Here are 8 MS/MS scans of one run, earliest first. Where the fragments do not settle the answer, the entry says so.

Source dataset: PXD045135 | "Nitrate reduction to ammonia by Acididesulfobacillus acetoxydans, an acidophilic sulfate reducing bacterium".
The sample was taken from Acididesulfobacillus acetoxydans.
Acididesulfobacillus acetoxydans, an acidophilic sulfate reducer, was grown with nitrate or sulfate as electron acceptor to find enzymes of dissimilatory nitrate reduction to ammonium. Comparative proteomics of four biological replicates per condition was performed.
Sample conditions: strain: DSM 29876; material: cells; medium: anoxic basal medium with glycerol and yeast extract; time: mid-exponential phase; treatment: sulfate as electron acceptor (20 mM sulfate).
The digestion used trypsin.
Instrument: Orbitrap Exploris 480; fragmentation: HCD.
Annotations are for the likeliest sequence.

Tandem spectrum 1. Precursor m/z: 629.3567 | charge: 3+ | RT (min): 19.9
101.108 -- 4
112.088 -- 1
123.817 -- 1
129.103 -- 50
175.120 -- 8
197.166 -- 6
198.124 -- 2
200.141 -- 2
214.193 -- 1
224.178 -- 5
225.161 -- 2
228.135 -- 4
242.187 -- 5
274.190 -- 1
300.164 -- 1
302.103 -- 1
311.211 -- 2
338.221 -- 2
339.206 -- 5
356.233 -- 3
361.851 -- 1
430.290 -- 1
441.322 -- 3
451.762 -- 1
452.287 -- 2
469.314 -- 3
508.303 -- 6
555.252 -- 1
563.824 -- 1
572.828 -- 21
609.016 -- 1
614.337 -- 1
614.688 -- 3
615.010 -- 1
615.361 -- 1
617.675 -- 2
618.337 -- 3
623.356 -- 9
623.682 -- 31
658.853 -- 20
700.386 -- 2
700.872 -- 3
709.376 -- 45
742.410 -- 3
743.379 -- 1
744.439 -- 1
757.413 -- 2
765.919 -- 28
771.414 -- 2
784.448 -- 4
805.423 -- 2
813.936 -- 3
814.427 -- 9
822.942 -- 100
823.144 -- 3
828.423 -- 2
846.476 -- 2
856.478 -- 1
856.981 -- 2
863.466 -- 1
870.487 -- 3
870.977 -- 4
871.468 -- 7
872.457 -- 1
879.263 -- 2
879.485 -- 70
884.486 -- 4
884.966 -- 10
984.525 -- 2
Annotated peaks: -
Top hit: no reliable match

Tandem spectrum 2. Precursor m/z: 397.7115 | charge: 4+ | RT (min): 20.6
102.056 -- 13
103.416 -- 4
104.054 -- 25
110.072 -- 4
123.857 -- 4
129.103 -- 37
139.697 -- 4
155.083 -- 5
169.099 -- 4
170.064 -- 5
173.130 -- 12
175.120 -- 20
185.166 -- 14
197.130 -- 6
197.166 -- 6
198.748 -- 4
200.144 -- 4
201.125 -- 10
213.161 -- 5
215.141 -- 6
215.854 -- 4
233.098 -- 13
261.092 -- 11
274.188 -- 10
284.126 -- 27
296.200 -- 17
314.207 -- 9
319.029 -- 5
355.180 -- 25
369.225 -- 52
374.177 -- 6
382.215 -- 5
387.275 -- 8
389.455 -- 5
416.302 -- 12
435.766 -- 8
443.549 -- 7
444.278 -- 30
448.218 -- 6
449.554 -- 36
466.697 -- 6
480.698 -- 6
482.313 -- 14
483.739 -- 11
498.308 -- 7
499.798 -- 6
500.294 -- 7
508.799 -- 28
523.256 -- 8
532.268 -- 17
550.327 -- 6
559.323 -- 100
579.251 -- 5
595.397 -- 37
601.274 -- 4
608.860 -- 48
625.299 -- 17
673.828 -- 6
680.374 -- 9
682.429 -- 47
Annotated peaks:
175.120,y(1)
274.188,y(2)
387.275,y(3)
448.218,y(8)²⁺
483.739,y(9)²⁺
532.268,y(10)²⁺
625.299,y(12)²⁺
673.828,y(13)²⁺
601.274,b(12)²⁺
523.256,y(10)-H2O²⁺
102.056,imm(E)
Top hit: KIPGEPAAAAQELVR, carrying a calcium ion in place of two protons (+37.947 Da) at an undetermined site
Conf.: about even

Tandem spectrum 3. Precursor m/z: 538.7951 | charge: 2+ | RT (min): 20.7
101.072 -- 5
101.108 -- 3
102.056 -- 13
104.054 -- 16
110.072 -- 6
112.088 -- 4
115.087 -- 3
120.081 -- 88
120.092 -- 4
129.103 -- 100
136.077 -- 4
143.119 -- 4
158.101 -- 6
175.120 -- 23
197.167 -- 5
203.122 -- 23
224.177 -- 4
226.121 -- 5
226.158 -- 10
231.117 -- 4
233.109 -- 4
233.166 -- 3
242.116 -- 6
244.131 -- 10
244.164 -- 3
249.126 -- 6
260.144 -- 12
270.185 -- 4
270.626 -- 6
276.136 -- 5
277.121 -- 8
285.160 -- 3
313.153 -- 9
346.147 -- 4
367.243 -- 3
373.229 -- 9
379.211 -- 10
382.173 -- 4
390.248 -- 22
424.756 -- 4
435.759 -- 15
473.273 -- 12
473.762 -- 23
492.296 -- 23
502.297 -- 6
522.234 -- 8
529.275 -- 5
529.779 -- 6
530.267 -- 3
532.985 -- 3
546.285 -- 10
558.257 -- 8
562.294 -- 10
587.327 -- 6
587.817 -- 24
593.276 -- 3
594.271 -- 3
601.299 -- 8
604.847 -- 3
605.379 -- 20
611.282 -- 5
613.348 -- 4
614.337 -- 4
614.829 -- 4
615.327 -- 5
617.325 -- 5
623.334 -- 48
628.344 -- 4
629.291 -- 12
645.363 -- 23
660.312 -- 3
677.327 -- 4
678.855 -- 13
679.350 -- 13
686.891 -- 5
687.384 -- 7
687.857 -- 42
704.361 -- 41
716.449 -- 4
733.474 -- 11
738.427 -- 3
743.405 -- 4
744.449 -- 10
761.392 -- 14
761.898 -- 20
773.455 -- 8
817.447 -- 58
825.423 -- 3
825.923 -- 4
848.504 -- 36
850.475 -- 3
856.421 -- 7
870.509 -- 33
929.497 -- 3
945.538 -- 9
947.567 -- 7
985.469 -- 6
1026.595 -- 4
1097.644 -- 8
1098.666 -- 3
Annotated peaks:
175.120,y(1)
502.297,y(4)
617.325,y(5)
704.361,y(6)
817.447,y(7)
945.538,y(8)
473.273,y(8)²⁺
260.144,b(2)
373.229,b(3)
558.257,b(5)-NH3
101.108,imm(K)
104.054,imm(M)
112.088,imm(R-NH3)
Top hit: MKISDDVLR
Conf.: almost certain

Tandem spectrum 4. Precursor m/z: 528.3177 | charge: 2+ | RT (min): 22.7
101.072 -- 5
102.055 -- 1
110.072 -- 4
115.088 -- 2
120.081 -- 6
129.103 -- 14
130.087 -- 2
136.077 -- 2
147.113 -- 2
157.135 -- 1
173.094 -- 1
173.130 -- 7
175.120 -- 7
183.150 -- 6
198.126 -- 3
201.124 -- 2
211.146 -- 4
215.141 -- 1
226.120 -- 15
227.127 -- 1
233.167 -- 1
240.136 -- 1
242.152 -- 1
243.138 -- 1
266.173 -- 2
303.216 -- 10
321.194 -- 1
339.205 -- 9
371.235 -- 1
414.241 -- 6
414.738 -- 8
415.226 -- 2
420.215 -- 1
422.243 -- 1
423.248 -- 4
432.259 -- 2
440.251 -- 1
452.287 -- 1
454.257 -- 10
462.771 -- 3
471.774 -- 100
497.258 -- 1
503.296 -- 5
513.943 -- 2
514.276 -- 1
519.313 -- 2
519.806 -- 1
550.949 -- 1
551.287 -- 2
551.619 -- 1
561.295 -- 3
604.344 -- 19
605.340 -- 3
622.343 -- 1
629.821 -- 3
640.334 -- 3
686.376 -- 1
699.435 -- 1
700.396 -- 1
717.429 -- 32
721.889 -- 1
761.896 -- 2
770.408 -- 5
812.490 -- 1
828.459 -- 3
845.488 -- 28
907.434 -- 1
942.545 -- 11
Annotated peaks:
175.120,y(1)
303.216,y(2)
432.259,y(3)
503.296,y(4)
604.344,y(5)
717.429,y(6)
845.488,y(7)
423.248,y(7)²⁺
942.545,y(8)
471.774,y(8)²⁺
211.146,b(2)
339.205,b(3)
452.287,b(4)
700.396,y(6)-NH3
828.459,y(7)-NH3
414.738,y(7)-NH3²⁺
462.771,y(8)-H2O²⁺
321.194,b(3)-H2O
183.150,a(2)
519.313,p-H2O²⁺
519.806,p-NH3²⁺
173.094,internal-TA
198.126,internal-PQ-CO
215.141,internal-LT
226.120,internal-PQ
242.152,internal-QL
440.251,internal-PQLT
640.334,internal-PQLTAE
101.072,imm(Q)
102.055,imm(E)
Top hit: IPQLTAEKR
Conf.: almost certain

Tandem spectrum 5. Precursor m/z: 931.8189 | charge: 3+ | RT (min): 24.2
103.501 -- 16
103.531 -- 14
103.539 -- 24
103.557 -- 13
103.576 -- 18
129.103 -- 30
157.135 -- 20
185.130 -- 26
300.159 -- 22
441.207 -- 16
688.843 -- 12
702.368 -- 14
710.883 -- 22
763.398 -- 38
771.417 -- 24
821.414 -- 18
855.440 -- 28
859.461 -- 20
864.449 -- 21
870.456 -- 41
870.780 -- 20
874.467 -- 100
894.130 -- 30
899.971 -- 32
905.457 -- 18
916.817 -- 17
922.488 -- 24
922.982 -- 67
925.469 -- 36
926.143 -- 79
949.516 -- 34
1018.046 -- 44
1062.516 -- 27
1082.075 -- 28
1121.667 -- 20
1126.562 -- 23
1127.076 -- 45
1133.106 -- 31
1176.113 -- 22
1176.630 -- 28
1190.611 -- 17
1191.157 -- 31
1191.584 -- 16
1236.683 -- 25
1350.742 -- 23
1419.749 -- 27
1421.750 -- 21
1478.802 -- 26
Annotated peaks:
874.467,y(8)
899.971,y(16)²⁺
949.516,y(17)²⁺
1018.046,y(18)²⁺
1082.075,y(19)²⁺
1176.113,y(21)²⁺
185.130,b(2)
922.488,b(16)-H2O²⁺
922.982,b(16)-NH3²⁺
157.135,a(2)
300.159,internal-EGI
Top hit: LAEQSTQHVQEIRNNLGGITEGIER with an M+1 precursor
Conf.: highly likely

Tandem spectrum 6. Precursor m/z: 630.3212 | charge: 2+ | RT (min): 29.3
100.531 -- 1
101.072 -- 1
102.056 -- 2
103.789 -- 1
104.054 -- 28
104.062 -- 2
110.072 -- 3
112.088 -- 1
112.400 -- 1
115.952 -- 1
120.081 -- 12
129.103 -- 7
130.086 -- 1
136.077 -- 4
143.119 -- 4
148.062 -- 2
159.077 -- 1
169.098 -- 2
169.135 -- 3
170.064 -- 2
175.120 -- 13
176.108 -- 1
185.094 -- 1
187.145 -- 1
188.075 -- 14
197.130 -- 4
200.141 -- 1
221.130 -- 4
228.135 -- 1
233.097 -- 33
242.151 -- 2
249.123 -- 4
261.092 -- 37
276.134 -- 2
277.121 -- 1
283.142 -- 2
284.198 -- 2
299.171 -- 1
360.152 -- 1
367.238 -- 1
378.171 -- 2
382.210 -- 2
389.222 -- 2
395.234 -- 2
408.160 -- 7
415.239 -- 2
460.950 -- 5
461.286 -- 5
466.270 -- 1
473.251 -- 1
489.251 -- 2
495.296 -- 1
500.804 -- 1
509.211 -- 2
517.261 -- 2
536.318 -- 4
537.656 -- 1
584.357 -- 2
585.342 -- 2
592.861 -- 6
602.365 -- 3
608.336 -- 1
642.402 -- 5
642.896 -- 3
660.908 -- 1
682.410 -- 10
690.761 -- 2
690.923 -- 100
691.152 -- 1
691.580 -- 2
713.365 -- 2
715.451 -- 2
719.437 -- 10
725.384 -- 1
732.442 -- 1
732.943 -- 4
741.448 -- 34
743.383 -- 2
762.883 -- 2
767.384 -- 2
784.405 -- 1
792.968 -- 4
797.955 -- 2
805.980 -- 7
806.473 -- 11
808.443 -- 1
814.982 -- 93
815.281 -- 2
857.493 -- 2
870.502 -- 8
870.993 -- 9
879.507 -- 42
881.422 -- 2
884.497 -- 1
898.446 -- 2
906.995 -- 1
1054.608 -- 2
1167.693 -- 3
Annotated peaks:
148.062,y(1)
169.098,b(2)
283.142,b(3)
713.365,b(7)
784.405,b(8)
898.446,b(9)
725.384,y(7)-H2O
767.384,b(8)-NH3
881.422,b(9)-NH3
102.056,imm(E)
120.081,imm(F)
Top hit: PANSFPVANLTE
Conf.: more likely than not

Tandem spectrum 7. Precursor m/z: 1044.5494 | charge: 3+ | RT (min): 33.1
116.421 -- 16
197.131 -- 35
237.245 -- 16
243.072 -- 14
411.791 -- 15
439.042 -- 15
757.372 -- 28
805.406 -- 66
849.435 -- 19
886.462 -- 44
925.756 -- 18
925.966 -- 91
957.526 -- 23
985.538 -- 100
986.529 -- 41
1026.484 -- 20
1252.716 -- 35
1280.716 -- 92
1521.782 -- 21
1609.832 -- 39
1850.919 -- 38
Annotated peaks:
1609.832,y(16)
805.406,y(16)²⁺
1850.919,y(19)
925.966,y(19)²⁺
886.462,b(9)
985.538,b(10)
1280.716,b(13)
1521.782,y(31)-NH3²⁺
197.131,internal-VP
Top hit: ARQSMIAAGVPVVPGSPGPVDDLAQAEEIAGK with an M+1 precursor
Conf.: about even

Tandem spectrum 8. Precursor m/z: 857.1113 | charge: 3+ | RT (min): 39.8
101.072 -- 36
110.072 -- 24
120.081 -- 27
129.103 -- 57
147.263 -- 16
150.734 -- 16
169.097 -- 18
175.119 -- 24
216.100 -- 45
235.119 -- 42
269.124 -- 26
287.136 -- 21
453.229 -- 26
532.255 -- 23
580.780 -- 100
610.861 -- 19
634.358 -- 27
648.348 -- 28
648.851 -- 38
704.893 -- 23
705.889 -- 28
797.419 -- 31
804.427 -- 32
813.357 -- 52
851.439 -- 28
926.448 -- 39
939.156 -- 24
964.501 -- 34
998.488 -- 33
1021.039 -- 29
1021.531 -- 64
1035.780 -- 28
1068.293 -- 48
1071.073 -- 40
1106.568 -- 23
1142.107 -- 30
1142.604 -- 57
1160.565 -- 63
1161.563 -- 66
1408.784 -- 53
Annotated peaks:
175.119,y(1)
453.229,y(3)
813.357,y(7)
926.448,y(8)
532.255,y(9)²⁺
1160.565,y(10)
580.780,y(10)²⁺
964.501,y(16)²⁺
1021.039,y(17)²⁺
287.136,b(3)
648.348,b(12)²⁺
1408.784,b(13)
704.893,b(13)²⁺
269.124,b(3)-H2O
235.119,internal-PH
101.072,imm(Q)
110.072,imm(H)
120.081,imm(F)
648.851,b(12)²⁺ iso1
1161.563,y(10) iso1
Top hit: GTQAAVLVDRFHIPHISTGDMFR with an M+1 precursor
Conf.: more likely than not